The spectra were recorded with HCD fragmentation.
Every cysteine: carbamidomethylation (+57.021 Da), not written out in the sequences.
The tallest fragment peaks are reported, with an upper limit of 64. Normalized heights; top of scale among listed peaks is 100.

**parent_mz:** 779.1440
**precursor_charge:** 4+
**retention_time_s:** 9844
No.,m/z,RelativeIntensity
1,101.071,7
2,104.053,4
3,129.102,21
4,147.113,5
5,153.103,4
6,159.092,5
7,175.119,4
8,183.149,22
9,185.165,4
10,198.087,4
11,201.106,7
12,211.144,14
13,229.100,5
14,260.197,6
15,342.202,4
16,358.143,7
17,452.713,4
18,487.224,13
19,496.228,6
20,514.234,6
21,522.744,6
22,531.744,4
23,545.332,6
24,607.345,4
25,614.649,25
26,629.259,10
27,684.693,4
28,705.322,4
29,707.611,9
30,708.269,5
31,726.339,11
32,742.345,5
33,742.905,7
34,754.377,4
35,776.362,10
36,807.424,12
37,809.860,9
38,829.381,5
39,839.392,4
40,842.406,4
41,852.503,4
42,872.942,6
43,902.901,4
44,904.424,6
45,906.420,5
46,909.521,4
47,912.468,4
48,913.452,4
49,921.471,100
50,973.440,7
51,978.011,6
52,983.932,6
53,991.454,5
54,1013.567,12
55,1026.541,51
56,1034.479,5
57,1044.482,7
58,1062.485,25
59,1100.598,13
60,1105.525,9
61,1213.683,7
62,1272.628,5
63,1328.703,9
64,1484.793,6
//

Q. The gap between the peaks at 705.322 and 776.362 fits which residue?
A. The observed gap, 71.040, agrees with the residue mass of alanine (A), 71.037.

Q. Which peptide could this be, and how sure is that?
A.
  MKATESGAQSAPLPMEGVDISPKQDEGVLK 99%

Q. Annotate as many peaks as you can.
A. 147.113 -> y1, 260.197 -> y2, 545.332 -> y5, 1013.567 -> y9, 1100.598 -> y10, 1213.683 -> y11, 607.345 -> y11 2+, 1328.703 -> y12, 1484.793 -> y14, 742.905 -> y14 2+, 807.424 -> y15 2+, 872.942 -> y16 2+, 921.471 -> y17 2+, 614.649 -> y17 3+, 978.011 -> y18 2+, 1026.541 -> y19 2+, 684.693 -> y19 3+, 705.322 -> b7, 776.362 -> b8, 904.424 -> b9, 452.713 -> b9 2+, 991.454 -> b10, 496.228 -> b10 2+, 1062.485 -> b11, 531.744 -> b11 2+, 1272.628 -> b13, 129.102 -> y1-H2O, 912.468 -> y17-H2O 2+, 973.440 -> b10-H2O, 487.224 -> b10-H2O 2+, 1044.482 -> b11-H2O, 522.744 -> b11-H2O 2+, 742.345 -> b15-NH3 2+, 183.149 -> int. PL-CO, 201.106 -> int. PM-CO, 211.144 -> int. PL, 229.100 -> int. PM, 358.143 -> int. PME, 514.234 -> int. PMEGV, 629.259 -> int. PMEGVD, 101.071 -> Q immonium, 104.053 -> M immonium

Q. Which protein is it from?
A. Peptidyl-prolyl cis-trans isomerase FKBP4 (FKBP4, Q02790), residues 6 to 35.

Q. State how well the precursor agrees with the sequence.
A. The calculated m/z equals 779.1428; accordingly, the error equals +1.6 ppm.

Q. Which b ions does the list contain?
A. b7, b8, b9, b10, b11 and b13.